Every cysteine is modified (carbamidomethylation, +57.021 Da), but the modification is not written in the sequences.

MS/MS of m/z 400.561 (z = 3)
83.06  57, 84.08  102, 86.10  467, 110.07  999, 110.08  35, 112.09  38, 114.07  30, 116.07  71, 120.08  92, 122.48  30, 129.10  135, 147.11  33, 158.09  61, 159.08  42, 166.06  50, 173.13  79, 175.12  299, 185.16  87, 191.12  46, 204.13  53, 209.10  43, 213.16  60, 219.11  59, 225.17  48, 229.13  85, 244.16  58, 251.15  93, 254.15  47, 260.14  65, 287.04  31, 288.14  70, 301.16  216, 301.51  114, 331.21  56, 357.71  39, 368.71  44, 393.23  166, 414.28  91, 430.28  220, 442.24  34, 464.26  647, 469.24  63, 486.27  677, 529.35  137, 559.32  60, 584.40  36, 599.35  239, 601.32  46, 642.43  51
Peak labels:
- 110.07: immonium H
- 486.27: b4
- 464.26: y4
- 86.10: immonium L/I
- 175.12: y1
- 599.35: b5
- 301.16: y5++
- 393.23: y3
- 251.15: int(LH)
- 120.08: immonium F
- 229.13: y2-NH3
- 469.24: b4-NH3
- 158.09: y1-NH3
- 219.11: int(AF)
- 601.32: y5
- 191.12: int(AF-CO)
- 368.71: b6++
- 209.10: int(HA)
- 357.71: y6++
- 112.09: immonium R-NH3
Possible peptides: {"RLTDLHAFAR": "99%"}
Chemical formula: C53H86N18O14; Matched intensity: 69%; Bonds covered: 5 of 9; Source protein: Ribonuclease J (rnj, A0ABY6IG02); Residues: 184-193; Residues whose order the peaks leave open: R1-D4, F8-A9

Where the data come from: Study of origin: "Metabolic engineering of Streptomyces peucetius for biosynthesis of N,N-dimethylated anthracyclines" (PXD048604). organism=Streptomyces peucetius subsp. caesius. Digestion protease: trypsin. Setup: Q Exactive HF, HCD.